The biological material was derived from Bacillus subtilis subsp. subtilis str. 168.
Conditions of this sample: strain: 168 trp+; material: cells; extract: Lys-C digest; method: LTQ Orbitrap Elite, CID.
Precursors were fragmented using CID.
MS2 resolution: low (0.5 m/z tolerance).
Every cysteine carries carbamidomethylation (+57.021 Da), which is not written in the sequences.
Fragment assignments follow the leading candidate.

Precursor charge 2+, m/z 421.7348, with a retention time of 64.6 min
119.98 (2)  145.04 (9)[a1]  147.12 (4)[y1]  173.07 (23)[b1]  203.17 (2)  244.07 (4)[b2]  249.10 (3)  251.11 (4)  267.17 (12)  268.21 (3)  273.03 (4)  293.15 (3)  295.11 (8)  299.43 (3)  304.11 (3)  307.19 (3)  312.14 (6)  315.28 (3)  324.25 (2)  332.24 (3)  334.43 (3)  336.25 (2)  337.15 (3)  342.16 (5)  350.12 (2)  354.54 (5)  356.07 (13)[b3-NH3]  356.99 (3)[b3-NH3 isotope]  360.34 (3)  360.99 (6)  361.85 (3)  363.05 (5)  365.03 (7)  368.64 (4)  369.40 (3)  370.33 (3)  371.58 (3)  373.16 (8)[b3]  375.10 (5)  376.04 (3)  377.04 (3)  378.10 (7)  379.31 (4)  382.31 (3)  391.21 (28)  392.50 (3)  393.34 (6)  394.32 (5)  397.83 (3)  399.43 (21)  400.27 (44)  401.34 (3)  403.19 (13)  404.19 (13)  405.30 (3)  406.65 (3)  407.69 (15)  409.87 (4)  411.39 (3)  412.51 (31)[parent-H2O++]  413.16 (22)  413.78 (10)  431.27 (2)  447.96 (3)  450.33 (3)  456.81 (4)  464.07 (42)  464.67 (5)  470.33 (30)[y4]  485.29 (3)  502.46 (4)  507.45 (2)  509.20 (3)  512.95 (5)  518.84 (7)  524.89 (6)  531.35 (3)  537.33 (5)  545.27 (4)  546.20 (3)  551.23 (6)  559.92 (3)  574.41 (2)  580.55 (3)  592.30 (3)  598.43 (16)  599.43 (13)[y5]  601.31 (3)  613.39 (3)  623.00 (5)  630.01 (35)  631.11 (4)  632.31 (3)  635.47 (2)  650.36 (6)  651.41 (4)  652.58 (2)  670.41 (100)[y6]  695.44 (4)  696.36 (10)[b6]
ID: (+43.01)-EAEPLLK [80%]
Neutral mass: 841.455 Da